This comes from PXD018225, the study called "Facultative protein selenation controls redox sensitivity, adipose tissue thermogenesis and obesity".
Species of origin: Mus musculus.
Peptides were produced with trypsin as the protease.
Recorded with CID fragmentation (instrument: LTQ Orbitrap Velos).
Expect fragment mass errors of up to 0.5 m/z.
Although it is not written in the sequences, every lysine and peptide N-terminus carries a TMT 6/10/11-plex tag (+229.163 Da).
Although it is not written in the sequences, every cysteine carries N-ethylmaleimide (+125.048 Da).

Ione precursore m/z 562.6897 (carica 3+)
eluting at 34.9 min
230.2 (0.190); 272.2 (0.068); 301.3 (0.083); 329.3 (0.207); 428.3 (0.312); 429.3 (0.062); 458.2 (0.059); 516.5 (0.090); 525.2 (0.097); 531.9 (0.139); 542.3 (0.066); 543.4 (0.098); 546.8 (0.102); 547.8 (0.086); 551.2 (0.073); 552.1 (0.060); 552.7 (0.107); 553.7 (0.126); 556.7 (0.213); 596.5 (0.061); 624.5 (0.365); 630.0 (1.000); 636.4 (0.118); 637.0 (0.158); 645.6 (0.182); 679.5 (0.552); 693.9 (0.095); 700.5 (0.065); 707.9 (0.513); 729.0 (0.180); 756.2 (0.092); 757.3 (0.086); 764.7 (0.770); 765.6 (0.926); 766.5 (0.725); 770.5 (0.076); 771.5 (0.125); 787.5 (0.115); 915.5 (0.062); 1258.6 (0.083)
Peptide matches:
#1 VVPVFQSAKPR (99%)
Calculated mass: 1685.0394 Da; Bonds covered: 8 of 10; Observed mass: 1685.047 Da; Order not fixed by the main ion series: P3-V4, A8-K9
Annotated peaks: 630.0 [y_9 2+], 679.5 [y_10 2+], 707.9 [b_9 2+], 624.5 [b_4], 428.3 [b_2], 556.7 [p-H2O 3+], 329.3 [b_1], 531.9 [y_7 2+], 771.5 [b_5], 787.5 [y_5], 756.2 [b_10 2+], 301.3 [a_1], 1258.6 [y_9], 770.5 [y_5-NH3], 272.2 [y_2], 700.5 [y_4], 429.3 [b_2 13C], 915.5 [y_6], 596.5 [a_4], 458.2 [y_6 2+]